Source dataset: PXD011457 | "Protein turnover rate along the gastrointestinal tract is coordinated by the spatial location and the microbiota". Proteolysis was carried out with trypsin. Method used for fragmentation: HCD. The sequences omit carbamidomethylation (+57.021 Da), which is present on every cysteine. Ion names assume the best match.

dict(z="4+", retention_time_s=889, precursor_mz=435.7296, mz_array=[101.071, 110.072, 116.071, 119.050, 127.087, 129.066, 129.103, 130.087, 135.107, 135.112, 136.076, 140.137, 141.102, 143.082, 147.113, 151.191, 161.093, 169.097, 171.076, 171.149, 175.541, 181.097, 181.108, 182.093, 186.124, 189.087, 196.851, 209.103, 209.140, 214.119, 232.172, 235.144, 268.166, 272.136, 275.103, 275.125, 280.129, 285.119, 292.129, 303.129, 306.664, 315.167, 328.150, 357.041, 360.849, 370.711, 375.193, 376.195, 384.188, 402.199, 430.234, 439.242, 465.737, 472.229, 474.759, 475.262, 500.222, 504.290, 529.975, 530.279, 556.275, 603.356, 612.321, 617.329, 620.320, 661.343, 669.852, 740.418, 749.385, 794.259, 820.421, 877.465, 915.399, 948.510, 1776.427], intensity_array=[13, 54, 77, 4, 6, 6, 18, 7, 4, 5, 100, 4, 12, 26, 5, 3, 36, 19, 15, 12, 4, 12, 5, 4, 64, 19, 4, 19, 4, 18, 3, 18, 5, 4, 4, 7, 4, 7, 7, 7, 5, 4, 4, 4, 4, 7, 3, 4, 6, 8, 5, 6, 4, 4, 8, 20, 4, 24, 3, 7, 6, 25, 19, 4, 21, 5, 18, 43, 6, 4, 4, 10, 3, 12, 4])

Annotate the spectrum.
136.076 -> immonium Y, 186.124 -> internal NV-CO, 110.072 -> immonium H, 740.418 -> y6, 161.093 -> a2, 603.356 -> y5, 504.290 -> y4, 620.320 -> y10²⁺, 189.087 -> b2, 209.103 -> internal AH, 214.119 -> internal NV, 129.103 -> y1-H2O, 669.852 -> y11²⁺, 171.076 -> b2-H2O, 101.071 -> immonium Q, 948.510 -> y8, 877.465 -> y7, 402.199 -> b4, 474.759 -> y8²⁺, 292.129 -> internal YQ, 275.125 -> internal HH, 303.129 -> b3, 285.119 -> b3-H2O, 130.087 -> y1-NH3, 530.279 -> y9-NH3²⁺, 370.711 -> y6²⁺, 384.188 -> b4-H2O, 439.242 -> y7²⁺, 147.113 -> y1, 661.343 -> y11-NH3²⁺, 181.108 -> internal AH-CO, 430.234 -> y7-H2O²⁺, 500.222 -> internal YQAH, 315.167 -> internal TNV

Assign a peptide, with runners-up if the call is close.
1) STNVVYQAHHVSRNK | very high, 99%